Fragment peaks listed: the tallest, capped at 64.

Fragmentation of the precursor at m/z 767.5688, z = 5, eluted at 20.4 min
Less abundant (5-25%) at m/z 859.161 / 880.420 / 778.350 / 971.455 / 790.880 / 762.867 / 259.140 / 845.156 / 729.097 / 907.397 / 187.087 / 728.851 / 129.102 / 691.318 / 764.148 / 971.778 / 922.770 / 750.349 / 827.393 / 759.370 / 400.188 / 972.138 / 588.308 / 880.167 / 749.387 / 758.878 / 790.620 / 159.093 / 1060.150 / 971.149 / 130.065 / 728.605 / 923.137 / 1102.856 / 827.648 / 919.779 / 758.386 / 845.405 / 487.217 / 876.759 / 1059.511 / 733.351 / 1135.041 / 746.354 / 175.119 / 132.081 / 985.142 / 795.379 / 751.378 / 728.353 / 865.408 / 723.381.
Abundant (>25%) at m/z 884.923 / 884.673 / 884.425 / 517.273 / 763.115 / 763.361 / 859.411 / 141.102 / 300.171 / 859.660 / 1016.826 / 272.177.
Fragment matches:
175.119 y1 +R
517.273 y5
259.140 y5++
588.308 y6 +A
691.318 y7 +C
778.350 y8 +S
907.397 y9 +E
880.420 y18++
876.759 y26+++
1016.826 y30+++
1059.511 y31+++ +Q
300.171 b2 +LW
1135.041 b21++
919.779 b26+++
272.177 a2
159.093 W immonium
Top hit: LWTGAEQPADHLRYGQGHGHGRFAGGAVESCAPASSR (good, 90%)
Modified residues: none | Molecular formula: C164H245N55O51S | Precursor mass error: +2.3 ppm | Explained intensity: 25% | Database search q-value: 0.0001 | Neutral mass: 3832.808 Da | Stretches of unproven order: L1-W2, T3-E6, P8-H11, L12-G19, H20-G21, R22-G26, A27-V28, P33-S36

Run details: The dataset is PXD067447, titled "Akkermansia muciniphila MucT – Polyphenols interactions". Sample: Akkermansia muciniphila ATCC BAA-835. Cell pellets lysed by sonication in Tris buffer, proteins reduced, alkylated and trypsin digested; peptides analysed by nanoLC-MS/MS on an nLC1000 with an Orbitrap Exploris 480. Experimental condition: strain: MucT (ATCC BAA-835); material: cells; medium: basal medium; treatment: vehicle control; time: 21 h. For digestion, trypsin was used. For these measurements the instrument was Orbitrap Exploris 480 and fragmentation was done by HCD.